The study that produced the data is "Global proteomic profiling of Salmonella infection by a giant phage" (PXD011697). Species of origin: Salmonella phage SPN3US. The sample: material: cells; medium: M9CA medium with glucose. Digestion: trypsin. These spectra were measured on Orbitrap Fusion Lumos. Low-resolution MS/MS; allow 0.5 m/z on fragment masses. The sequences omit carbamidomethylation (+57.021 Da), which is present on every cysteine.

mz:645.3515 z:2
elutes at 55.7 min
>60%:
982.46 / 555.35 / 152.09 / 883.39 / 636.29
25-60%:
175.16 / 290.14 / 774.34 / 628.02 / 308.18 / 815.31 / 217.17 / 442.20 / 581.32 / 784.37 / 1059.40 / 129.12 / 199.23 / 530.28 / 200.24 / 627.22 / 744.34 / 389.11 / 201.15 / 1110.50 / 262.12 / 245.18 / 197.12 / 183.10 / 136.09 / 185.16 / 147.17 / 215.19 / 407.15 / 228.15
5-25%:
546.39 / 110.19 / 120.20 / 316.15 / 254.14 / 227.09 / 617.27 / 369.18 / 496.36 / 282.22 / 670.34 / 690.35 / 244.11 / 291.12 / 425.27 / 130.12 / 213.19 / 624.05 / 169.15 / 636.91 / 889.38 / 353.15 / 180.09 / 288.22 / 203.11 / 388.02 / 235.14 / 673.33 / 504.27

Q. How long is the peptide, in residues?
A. 11 residues in total.

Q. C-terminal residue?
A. That is arginine (R).

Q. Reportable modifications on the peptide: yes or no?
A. Yes. On the peptide: acetylation on the N-terminus.

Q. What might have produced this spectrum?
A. [+42.0106]-HQVVNDLPLGR 0.85

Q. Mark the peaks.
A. 110.19 imm(H) | 152.09 a1 | 175.16 y1 | 180.09 b1 | 290.14 b2-H2O | 308.18 b2 | 389.11 b3-H2O | 407.15 b3 | 442.20 y4 | 555.35 y5 | 636.29 precursor-H2O++ | 670.34 y6 | 784.37 y7 | 883.39 y8 | 982.46 y9 | 1110.50 y10

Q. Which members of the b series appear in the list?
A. b1, b2 and b3.